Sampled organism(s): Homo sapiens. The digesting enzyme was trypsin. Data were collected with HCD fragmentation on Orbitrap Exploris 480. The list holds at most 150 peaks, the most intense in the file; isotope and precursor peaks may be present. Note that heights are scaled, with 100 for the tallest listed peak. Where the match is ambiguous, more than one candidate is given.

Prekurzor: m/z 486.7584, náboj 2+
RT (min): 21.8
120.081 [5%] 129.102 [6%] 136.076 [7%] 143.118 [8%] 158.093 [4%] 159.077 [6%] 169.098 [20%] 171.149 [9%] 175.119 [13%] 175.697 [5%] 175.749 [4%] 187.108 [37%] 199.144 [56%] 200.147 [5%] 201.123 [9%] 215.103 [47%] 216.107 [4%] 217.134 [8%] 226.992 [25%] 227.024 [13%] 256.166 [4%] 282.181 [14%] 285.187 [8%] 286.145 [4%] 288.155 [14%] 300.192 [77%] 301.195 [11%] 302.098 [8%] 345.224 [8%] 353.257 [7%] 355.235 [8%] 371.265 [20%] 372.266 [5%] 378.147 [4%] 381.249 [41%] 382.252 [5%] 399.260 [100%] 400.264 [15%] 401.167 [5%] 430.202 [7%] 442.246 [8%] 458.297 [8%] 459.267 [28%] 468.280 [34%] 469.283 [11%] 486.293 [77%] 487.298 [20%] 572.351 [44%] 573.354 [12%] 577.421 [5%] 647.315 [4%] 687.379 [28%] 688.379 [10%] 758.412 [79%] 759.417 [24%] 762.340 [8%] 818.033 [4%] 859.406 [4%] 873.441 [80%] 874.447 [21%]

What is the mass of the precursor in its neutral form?
That works out to 971.502 Da: (m/z − 1.00728) × 2.

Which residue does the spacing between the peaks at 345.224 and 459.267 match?
The gap is 114.043, which matches asparagine (N), residue mass 114.043.

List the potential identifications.
VDADINGLR (prob. 99%)

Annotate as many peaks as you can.
873.441 y8
758.412 y7
215.103 b2
572.351 y5
187.108 a2
459.267 y4
687.379 y6
759.417 y7 M+1
874.447 y8 M+1
175.119 y1
573.354 y5 M+1
688.379 y6 M+1
345.224 y3
302.098 internal-DAD
401.167 b4
158.093 y1-NH3
216.107 b2 M+1